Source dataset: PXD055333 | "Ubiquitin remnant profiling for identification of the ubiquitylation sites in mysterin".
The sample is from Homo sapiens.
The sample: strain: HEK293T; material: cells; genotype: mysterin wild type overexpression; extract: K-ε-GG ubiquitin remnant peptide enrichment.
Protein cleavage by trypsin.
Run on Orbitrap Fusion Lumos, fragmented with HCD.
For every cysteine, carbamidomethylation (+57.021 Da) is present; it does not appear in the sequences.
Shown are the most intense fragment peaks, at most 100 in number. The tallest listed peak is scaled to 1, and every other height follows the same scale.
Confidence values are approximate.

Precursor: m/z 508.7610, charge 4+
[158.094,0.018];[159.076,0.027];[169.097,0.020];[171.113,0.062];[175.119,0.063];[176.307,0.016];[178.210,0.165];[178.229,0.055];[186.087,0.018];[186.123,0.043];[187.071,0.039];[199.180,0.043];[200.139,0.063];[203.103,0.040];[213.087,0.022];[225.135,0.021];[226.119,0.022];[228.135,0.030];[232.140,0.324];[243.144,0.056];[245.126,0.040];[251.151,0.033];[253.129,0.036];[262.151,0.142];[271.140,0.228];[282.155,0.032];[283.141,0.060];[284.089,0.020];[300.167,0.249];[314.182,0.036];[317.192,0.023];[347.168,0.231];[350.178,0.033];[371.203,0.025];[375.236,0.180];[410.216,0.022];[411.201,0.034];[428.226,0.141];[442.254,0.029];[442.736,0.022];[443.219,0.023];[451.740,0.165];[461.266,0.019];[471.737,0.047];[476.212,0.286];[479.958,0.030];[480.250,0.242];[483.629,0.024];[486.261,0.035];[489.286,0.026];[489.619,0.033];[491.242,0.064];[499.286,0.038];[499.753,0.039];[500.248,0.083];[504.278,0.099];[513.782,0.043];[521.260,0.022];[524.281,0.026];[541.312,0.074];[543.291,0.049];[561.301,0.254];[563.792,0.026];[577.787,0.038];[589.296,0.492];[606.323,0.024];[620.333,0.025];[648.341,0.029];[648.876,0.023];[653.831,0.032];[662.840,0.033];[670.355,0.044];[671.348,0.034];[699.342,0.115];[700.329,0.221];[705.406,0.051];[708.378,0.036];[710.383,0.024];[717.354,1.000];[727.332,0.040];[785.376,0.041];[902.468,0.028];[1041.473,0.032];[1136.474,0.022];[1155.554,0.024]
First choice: AVIK[+114.0429]AQHPDYSFGELSR
Match confidence: probable
Competing matches: none in contention
Calculated mass: 2031.0174 Da; Matched intensity: 15%; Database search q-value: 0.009; From protein: Protein polybromo-1 (PBRM1, Q86U86); Protein positions: 1395-1411; Order not fixed by the main ion series: A1-V2, I3-S11
Fragment annotation:
* 175.12 = y1
* 262.15 = y2
* 375.24 = y3
* 504.28 = y4
* 561.30 = y5
* 708.38 = y6
* 171.11 = b2
* 662.84 = b11^2
* 158.09 = y1-17
* 245.13 = y2-17
* 486.26 = y4-18
* 543.29 = y5-18
* 653.83 = b11-18^2